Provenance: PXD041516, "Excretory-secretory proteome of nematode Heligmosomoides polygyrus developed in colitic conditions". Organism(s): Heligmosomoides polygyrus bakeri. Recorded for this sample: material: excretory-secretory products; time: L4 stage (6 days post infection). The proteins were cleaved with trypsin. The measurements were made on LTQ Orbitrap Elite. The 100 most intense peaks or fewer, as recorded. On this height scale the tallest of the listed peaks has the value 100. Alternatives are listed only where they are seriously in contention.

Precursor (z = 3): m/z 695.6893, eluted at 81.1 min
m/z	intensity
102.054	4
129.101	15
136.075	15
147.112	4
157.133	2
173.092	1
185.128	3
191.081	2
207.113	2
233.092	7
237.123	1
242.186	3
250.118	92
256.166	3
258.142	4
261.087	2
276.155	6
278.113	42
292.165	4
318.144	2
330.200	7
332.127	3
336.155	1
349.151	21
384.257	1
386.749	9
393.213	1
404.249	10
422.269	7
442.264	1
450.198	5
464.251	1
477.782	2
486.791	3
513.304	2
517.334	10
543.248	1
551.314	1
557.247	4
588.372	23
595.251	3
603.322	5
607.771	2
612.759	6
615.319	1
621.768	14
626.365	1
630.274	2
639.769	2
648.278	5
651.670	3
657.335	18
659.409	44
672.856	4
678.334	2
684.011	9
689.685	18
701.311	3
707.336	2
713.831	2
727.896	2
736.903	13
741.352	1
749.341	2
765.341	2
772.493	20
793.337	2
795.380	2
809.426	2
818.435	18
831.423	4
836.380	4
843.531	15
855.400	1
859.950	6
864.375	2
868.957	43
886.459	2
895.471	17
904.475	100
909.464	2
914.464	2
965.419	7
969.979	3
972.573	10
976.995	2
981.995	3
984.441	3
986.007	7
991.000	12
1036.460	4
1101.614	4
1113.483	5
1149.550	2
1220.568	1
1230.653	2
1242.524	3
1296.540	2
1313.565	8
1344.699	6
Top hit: NYATYKNEEEALAALKEK, probability 0.99
Modifications: none; Elemental formula: C92H145N23O32; Monoisotopic mass: 2084.0426 Da; Bonds covered: 17 of 17; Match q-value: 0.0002; Measured neutral mass: 2084.046 Da; Order not fixed by the main ion series: none
Annotated peaks: y1 = 147.112, y2 = 276.155, y3 = 404.249, y4 = 517.334, y5 = 588.372, y6 = 659.409, y7 = 772.493, y7++ = 386.749, y8 = 843.531, y8++ = 422.269, y9 = 972.573, y9++ = 486.791, y10 = 1101.614, y10++ = 551.314, y11 = 1230.653, y12 = 1344.699, y12++ = 672.856, y13++ = 736.903, y14++ = 818.435, y15++ = 868.957, y16++ = 904.475, y16+++ = 603.322, y17++ = 986.007, b2 = 278.113, b3 = 349.151, b4 = 450.198, b6 = 741.352, b7 = 855.400, b8 = 984.441, b9 = 1113.483, b9++ = 557.247, b10 = 1242.524, b10++ = 621.768, b11 = 1313.565, b12++ = 713.831, b13++ = 749.341, b17++ = 969.979, y1-H2O = 129.101, y2-H2O = 258.142, y9-H2O++ = 477.782, y13-H2O++ = 727.896, y14-H2O++ = 809.426, y15-H2O++ = 859.950, y16-H2O++ = 895.471, y17-H2O++ = 976.995, b2-NH3 = 261.087, b3-NH3 = 332.127, b5-H2O = 595.251, b10-H2O++ = 612.759, b11-NH3 = 1296.540, b11-H2O++ = 648.278, a2 = 250.118, prec-H2O+++ = 689.685, int AL-CO = 157.133, int AT = 173.092, int AL = 185.128, int LK = 242.186, int ALA = 256.166, int YK = 292.165, int YAT-H2O = 318.144, int YAT = 336.155, int TYK = 393.213, int ALKE = 442.264, int ATYK = 464.251, imm E = 102.054, imm Y = 136.075